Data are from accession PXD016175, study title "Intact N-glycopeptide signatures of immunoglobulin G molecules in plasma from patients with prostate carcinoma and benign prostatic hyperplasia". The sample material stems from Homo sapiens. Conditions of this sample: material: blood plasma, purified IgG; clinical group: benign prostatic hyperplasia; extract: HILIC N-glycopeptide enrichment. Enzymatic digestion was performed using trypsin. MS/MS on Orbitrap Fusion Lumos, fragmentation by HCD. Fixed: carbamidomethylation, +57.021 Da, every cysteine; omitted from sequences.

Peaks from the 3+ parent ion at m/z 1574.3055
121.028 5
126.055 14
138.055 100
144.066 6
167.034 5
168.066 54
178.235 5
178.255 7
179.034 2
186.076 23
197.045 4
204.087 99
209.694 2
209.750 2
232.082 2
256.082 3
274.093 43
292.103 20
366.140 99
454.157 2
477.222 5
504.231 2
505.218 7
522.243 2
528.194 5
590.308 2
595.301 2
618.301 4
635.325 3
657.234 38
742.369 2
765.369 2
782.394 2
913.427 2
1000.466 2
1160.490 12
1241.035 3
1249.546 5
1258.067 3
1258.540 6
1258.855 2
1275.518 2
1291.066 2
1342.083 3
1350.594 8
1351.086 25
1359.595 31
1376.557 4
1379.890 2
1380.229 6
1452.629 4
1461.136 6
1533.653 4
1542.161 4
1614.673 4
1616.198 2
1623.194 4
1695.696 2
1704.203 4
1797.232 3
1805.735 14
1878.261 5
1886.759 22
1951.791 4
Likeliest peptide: no confident match